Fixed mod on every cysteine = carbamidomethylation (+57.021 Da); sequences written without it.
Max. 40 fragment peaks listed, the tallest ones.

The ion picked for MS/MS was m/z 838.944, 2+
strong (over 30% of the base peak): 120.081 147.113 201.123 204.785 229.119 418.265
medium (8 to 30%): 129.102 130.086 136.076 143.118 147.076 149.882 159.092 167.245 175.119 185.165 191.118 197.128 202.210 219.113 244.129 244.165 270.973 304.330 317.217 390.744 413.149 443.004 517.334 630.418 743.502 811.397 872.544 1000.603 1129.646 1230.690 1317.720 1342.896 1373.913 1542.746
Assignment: VEMSTEQEILVTGIK [near certain]
Matched intensity: 46% | Bonds covered: 12 of 14 | Neutral mass: 1675.873 Da | Peptide ends: one end was not made by the enzyme | Residues whose order the peaks leave open: V1-E2, G13-I14
Labelled peaks: 129.102 -> y1-H2O+ | 130.086 -> y1-NH3+ | 147.113 -> y1+ | 201.123 -> a2+ | 229.119 -> b2+ | 317.217 -> y3+ | 418.265 -> y4+ | 517.334 -> y5+ | 630.418 -> y6+ | 743.502 -> y7+ | 872.544 -> y8+ | 1000.603 -> y9+ | 1129.646 -> y10+ | 1230.690 -> y11+ | 1317.720 -> y12+

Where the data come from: Proteolysis was carried out with trypsin. Source instrument: Q Exactive.